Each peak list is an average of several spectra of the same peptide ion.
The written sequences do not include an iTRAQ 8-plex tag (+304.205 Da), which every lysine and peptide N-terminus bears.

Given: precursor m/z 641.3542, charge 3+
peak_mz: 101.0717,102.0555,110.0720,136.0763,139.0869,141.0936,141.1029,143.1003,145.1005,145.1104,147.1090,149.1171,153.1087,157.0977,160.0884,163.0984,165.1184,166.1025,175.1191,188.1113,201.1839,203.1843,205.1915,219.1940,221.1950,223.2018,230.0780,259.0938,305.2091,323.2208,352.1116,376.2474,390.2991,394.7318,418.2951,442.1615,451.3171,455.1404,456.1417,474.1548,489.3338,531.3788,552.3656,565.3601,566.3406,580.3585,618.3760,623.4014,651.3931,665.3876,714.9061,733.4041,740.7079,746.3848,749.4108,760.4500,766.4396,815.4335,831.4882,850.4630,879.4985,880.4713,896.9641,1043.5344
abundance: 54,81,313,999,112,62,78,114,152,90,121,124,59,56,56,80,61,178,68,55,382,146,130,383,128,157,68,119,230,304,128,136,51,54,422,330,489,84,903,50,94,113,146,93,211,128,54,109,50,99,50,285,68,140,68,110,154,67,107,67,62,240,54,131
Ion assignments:
- y1 +K, 451.32
- y2 +N, 565.36
- y4 +SN, 766.44
- b1 +A, 376.25
- b2 +I, 489.33
- b3 +E, 618.38
- b4 +N(+0.98), 733.40
- b5 +F, 880.47
- b6 +Y, 1043.53
- y4-NH3, 749.41
- imm E, 102.06
- imm Y, 136.08
- tag ion, 305.21
Proposed peptide: AIEN(+0.98)FYISNNK
Est. probability: 0.99
Mods: deamidation on N4
Molecular formula: C73[13C]14H136N20[15N]2O26
Protein match: Aspartate ammonia-lyase (aspA, P0AC38)

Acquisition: Species sampled: Escherichia coli. Acquired with HCD fragmentation.